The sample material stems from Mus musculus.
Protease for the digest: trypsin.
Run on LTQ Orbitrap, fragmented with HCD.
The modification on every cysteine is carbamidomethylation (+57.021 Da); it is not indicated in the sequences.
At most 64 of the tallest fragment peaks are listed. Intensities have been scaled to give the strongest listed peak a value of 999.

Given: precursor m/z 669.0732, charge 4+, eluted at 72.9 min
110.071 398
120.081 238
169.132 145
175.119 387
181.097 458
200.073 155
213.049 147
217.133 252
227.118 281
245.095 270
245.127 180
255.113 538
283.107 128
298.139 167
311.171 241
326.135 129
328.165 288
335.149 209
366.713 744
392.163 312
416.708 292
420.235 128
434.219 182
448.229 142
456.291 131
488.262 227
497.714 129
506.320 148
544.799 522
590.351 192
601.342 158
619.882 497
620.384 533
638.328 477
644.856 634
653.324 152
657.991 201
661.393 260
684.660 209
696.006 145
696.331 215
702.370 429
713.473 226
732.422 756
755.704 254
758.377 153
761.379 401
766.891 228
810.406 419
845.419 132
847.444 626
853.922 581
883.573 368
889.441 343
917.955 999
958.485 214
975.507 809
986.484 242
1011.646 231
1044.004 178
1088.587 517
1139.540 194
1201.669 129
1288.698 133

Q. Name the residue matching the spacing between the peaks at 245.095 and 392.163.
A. The interval measures 147.068 and matches phenylalanine (F), residue mass 147.068.

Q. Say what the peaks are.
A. 175.12 y(1), 335.15 y(2), 434.22 y(3), 590.35 y(4), 732.42 y(6), 366.71 y(6)^2, 847.44 y(7), 975.51 y(8), 488.26 y(8)^2, 1088.59 y(9), 544.80 y(9)^2, 1201.67 y(10), 601.34 y(10)^2, 1288.70 y(11), 644.86 y(11)^2, 702.37 y(12)^2, 766.89 y(13)^2, 810.41 y(14)^2, 853.92 y(15)^2, 889.44 y(16)^2, 917.96 y(17)^2, 986.48 y(18)^2, 657.99 y(18)^3, 696.01 y(19)^3, 761.38 y(21)^3, 245.10 b(2), 392.16 b(3), 958.49 y(8)-NH3, 758.38 y(13)-NH3^2, 845.42 y(15)-NH3^2, 181.10 b(2)-CH4SO, 328.17 b(3)-CH4SO, 638.33 b(6)-CH4SO, 217.13 internal PF-CO, 245.13 internal PF, 311.17 internal PVN, 448.23 internal PVNH, 110.07 imm H, 120.08 imm F

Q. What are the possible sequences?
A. M[Oxidation]PFPVNHGASSEDSLLQDAAK[Dimethyl]VCR (prob. 90%)